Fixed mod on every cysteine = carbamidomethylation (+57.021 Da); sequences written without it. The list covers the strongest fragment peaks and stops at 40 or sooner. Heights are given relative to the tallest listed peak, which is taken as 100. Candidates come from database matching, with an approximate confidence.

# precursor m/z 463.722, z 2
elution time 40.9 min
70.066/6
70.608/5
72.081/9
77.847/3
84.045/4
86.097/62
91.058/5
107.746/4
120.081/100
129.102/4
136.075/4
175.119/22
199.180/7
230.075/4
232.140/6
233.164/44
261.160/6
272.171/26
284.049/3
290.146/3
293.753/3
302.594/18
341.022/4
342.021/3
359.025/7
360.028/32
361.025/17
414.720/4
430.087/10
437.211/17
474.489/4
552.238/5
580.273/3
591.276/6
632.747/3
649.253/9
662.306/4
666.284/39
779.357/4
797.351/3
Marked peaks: y1 (175.119) | y2 (290.146) | y3 (437.211) | y4 (552.238) | y5 (666.284) | y6 (779.357) | b2 (261.160) | y5-NH3 (649.253) | a2 (233.164) | internal ND (230.075) | imm. L/I (86.097) | imm. F (120.081)
Sequence: FLNDFDR (0.99)
Matched intensity: 60% | Cleavages seen: 6 of 6 | Protein: 1,4-alpha-glucan-branching enzyme (ASPBRDRAFT_165825, A0A1L9UZT2) | Protein positions: 570-576 | Precursor neutral mass: 925.429 Da

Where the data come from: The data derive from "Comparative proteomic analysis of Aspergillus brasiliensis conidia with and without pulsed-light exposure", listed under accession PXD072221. Sample source (organism): Aspergillus brasiliensis CBS 101740. Sample details: strain: CBS 101740; material: conidia; treatment: untreated control; dose: 0 J/cm2. Enzyme: trypsin. Mass spectrometer used: Q Exactive HF.